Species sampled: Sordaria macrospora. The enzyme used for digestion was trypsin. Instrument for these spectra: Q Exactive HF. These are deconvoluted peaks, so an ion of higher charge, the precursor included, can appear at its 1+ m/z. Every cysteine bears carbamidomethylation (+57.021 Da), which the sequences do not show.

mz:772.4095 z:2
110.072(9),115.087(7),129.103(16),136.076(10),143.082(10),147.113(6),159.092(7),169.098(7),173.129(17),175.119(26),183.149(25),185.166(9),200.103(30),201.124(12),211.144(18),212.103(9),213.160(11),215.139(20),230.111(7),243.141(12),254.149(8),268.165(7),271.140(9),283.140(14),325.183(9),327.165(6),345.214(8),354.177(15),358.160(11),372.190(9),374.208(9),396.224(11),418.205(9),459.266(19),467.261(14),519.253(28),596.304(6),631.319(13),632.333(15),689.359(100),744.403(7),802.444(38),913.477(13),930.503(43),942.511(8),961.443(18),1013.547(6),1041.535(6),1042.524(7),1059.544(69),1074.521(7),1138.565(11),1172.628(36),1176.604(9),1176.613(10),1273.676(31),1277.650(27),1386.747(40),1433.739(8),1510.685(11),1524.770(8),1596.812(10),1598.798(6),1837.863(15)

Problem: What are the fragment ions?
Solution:
- 175.119: y1 +R
- 418.205: y3 +QD
- 519.253: y4 +T
- 632.333: y5 +L
- 689.359: y6 +G
- 802.444: y7 +L
- 930.503: y8 +Q
- 1059.544: y9 +E
- 1172.628: y10 +L
- 1273.676: y11 +T
- 143.082: b2 +AA
- 200.103: b3 +G
- 271.140: b4 +A
- 372.190: b5 +T
- 913.477: y8-NH3
- 1041.535: y9-H2O
- 1042.524: y9-NH3
- 354.177: b5-H2O
- 467.261: b6-H2O
- 596.304: b7-H2O
- 115.087: a2
- 215.139: TL internal

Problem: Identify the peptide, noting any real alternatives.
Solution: AAGATLEQLGLTQDR
Confidence: near certain, 99%

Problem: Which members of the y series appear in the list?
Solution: y1, y3, y4, y5, y6, y7, y8, y9, y10 and y11.